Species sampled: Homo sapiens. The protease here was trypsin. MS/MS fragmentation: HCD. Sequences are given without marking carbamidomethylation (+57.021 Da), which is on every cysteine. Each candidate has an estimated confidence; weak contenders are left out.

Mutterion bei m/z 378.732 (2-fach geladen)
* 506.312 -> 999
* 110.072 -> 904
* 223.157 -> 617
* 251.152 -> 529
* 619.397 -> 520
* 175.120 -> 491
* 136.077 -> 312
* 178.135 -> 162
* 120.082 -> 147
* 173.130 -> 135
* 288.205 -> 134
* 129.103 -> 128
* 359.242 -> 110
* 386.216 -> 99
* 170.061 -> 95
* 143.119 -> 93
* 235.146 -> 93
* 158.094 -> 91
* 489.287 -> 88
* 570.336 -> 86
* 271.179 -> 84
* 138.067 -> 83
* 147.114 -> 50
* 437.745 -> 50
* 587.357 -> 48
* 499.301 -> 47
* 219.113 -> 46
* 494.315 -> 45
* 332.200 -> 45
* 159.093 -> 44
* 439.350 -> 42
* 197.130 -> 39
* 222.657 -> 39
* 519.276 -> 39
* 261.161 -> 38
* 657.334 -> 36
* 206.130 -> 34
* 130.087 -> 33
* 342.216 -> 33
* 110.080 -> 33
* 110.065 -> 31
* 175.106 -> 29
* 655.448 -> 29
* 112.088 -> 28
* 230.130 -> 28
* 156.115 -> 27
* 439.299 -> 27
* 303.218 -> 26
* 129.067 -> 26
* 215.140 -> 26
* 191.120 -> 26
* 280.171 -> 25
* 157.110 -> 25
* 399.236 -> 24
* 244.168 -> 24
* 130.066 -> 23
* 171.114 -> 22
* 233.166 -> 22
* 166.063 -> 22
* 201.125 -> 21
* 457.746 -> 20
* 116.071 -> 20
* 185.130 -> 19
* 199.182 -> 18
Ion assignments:
- y1, 175.12
- y2, 288.21
- y3, 359.24
- y4, 506.31
- y5, 619.40
- b2, 251.15
- y1-H2O, 157.11
- y1-NH3, 158.09
- y2-NH3, 271.18
- y3-NH3, 342.22
- y4-NH3, 489.29
- a2, 223.16
- int. AL, 185.13
- int. FA-CO, 191.12
- int. FA, 219.11
- int. LF-CO, 233.17
- int. LF, 261.16
- int. LFA, 332.20
- immonium H, 110.07
- immonium R-NH3, 112.09
- immonium F, 120.08
Best hit: HLFALR
Estimated confidence: confident
Competing matches: none close
Modified residues: none
Monoisotopic mass: 755.4442 Da
Matched intensity: 68%
Bond coverage: 5 of 5
Stretches of unproven order: none